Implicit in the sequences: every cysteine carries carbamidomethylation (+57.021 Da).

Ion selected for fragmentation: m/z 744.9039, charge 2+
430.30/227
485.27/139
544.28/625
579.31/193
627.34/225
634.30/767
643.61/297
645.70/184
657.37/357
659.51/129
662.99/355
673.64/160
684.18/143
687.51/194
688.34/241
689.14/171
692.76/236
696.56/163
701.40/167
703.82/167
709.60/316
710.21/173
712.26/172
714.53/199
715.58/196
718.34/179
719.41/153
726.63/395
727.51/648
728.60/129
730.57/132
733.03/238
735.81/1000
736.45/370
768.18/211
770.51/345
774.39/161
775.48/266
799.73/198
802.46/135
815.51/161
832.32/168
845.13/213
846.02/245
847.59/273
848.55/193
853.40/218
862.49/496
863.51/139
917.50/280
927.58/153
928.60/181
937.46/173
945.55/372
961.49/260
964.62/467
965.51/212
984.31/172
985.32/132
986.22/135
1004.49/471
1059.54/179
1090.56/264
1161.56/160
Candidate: VVTNASFIINPGEK
Probability: 99%
Other contenders: none
Precursor mass error: -3.5 ppm | Bond coverage: 6 of 13 | Neutral mass: 1487.793 Da | Stretches of unproven order: V1-A5, P11-K14
Marked peaks: {"430.30": "y4", "544.28": "y5", "657.37": "y6", "770.51": "y7", "917.50": "y8", "1004.49": "y9", "485.27": "b5", "945.55": "b9", "1059.54": "b10", "701.40": "b7-H2O", "927.58": "b9-H2O", "735.81": "precursor-H2O^2"}

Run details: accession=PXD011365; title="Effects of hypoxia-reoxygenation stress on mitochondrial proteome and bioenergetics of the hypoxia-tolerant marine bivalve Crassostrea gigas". In terms of species, the sample is from Magallana gigas. Sample conditions: material: gill mitochondria; extract: phosphoprotein-enriched mitochondrial proteins. The peptides result from digestion with trypsin. The fragment scans are low resolution (about ±0.5 m/z).